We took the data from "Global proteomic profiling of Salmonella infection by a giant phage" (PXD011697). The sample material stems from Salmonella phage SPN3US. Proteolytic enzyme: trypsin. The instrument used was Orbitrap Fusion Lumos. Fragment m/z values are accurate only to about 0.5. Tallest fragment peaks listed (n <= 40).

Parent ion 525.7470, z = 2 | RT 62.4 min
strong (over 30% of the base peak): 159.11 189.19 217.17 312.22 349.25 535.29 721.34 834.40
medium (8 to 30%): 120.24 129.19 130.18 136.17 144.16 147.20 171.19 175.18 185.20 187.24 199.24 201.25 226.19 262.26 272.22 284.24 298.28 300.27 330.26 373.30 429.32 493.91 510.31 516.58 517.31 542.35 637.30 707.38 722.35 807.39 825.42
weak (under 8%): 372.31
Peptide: DTLWWSDK
Probability: 99%
PTMs: none
Theoretical neutral mass: 1049.4818 Da
Error: -2.2 ppm
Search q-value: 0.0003
Neutral mass: 1049.479 Da
Residues the ladder does not order: D1-T2
Peak labels: 129.19 -> y1-H2O | 147.20 -> y1 | 159.11 -> immonium W | 189.19 -> a2 | 199.24 -> b2-H2O | 217.17 -> b2 | 262.26 -> y2 | 312.22 -> b3-H2O | 330.26 -> b3 | 349.25 -> y3 | 535.29 -> y4 | 721.34 -> y5 | 722.35 -> y5 13C | 834.40 -> y6